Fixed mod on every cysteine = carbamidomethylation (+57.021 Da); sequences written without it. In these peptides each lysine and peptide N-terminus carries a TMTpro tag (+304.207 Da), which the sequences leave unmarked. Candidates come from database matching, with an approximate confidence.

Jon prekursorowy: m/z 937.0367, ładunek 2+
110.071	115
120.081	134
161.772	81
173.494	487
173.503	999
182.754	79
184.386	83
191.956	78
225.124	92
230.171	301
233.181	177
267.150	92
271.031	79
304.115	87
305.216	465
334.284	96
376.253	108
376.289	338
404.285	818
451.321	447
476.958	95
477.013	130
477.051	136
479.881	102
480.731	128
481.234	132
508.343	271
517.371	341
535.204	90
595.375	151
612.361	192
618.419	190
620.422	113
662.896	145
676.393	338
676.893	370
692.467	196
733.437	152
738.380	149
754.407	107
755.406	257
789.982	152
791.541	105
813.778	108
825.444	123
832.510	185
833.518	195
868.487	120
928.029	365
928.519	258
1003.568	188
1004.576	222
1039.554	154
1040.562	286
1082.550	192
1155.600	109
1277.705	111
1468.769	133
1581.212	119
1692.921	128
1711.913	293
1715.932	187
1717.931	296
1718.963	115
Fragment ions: y1 = 451.321; y3 = 692.467; y4 = 791.541; b1 = 376.253; b4 = 754.407; b5 = 825.444; b7 = 1082.550; y9-H2O^2 = 676.393; p-H2O^2 = 928.029; p-NH3^2 = 928.519; intact tag = 305.216; y9-H2O^2 M+1 = 676.893
Putative IDs: {"AQSYAQEVLQK": "very strong"}
Elemental formula: C71[13C]14H139N17[15N]4O25 | Calculated monoisotopic mass: 1872.0602 Da | Explained intensity: 23% | Bond coverage: 6 of 10 | Protein's organism: Mus musculus
Likely interfering peptide: VITVDGNICSGK [z=2] - y2 = 508.343; b2 = 517.371; y3 = 595.375; b3 = 618.419; y4 = 755.406; b5 = 832.510; y5 = 868.487; y7 = 1039.554

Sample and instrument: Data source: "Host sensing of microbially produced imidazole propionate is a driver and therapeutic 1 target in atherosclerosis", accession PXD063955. The sample is from Mus musculus. The protein sample was treated with trypsin for digestion. Mass spectrometer Orbitrap Fusion, fragmentation HCD.